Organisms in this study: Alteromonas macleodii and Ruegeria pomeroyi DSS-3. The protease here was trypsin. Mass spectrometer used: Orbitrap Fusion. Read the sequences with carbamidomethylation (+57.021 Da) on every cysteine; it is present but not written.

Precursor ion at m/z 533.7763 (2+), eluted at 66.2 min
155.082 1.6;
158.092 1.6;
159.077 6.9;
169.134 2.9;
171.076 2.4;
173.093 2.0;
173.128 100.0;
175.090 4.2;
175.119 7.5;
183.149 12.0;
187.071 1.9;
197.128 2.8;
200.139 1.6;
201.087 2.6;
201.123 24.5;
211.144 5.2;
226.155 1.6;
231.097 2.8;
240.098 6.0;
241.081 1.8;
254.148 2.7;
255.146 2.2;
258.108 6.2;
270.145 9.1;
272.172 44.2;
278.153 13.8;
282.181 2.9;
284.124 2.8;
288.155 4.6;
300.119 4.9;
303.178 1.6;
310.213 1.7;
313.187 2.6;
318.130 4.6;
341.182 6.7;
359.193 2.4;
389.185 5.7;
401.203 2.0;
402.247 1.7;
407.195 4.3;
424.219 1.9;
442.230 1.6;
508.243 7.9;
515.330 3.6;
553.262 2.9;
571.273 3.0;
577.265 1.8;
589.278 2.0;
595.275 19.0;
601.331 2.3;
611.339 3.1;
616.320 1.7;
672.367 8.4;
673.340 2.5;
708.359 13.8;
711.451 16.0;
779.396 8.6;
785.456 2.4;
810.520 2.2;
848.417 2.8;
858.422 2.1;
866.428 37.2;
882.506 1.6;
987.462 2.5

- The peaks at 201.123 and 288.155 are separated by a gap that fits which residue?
  Peak-to-peak difference 87.032; matches serine (S), residue mass 87.032.

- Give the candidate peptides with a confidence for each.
  1. SLSALSTEMK - very strong, 99%

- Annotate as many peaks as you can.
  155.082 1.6 [?];
158.092 1.6 [?];
159.077 6.9 [internal-SA];
169.134 2.9 [?];
171.076 2.4 [?];
173.093 2.0 [?];
173.128 100.0 [a2];
175.090 4.2 [?];
175.119 7.5 [?];
183.149 12.0 [?];
187.071 1.9 [?];
197.128 2.8 [?];
200.139 1.6 [?];
201.087 2.6 [?];
201.123 24.5 [b2];
211.144 5.2 [?];
226.155 1.6 [?];
231.097 2.8 [internal-TE];
240.098 6.0 [?];
241.081 1.8 [?];
254.148 2.7 [?];
255.146 2.2 [?];
258.108 6.2 [?];
270.145 9.1 [b3-H2O];
272.172 44.2 [?];
278.153 13.8 [y2];
282.181 2.9 [?];
284.124 2.8 [?];
288.155 4.6 [b3];
300.119 4.9 [internal-STE-H2O];
303.178 1.6 [?];
310.213 1.7 [?];
313.187 2.6 [?];
318.130 4.6 [internal-STE];
341.182 6.7 [b4-H2O];
359.193 2.4 [b4];
389.185 5.7 [y3-H2O];
401.203 2.0 [?];
402.247 1.7 [?];
407.195 4.3 [y3];
424.219 1.9 [?];
442.230 1.6 [?];
508.243 7.9 [y4];
515.330 3.6 [?];
553.262 2.9 [?];
571.273 3.0 [?];
577.265 1.8 [y5-H2O];
589.278 2.0 [?];
595.275 19.0 [y5];
601.331 2.3 [?];
611.339 3.1 [?];
616.320 1.7 [?];
672.367 8.4 [?];
673.340 2.5 [?];
708.359 13.8 [y6];
711.451 16.0 [?];
779.396 8.6 [y7];
785.456 2.4 [?];
810.520 2.2 [?];
848.417 2.8 [y8-H2O];
858.422 2.1 [?];
866.428 37.2 [y8];
882.506 1.6 [?];
987.462 2.5 [?]
Looks chimeric with: AMGDAETDVKKEANGPSWAR, charge 4, m/z 534.01; its peaks: y1 175.119, y5 616.320, y6 673.340, y8 858.422, y9 987.462